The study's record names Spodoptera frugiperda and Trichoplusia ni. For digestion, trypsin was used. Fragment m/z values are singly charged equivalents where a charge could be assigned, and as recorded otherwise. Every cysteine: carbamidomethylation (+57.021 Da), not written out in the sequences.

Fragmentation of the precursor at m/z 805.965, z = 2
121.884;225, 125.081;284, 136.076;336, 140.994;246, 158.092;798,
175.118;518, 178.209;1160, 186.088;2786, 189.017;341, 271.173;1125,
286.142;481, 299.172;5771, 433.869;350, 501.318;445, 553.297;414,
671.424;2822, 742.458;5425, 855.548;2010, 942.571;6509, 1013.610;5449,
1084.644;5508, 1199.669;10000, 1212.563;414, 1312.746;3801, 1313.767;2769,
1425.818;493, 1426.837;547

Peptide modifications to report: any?
No.

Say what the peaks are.
158.09 [a2], 175.12 [y1], 186.09 [b2], 271.17 [a3], 299.17 [b3], 501.32 [y4], 671.42 [y6], 742.46 [y7], 855.55 [y8], 942.57 [y9], 1013.61 [y10], 1084.64 [y11], 1199.67 [y12], 1312.75 [y13], 1425.82 [y14]

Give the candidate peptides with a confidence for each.
NALLDAASIAGLNVLR, high

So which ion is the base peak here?
The signal at m/z 1199.669 is annotated y12: the last 12 residues (DAASIAGLNVLR), charge 1+.

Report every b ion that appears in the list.
b2 and b3.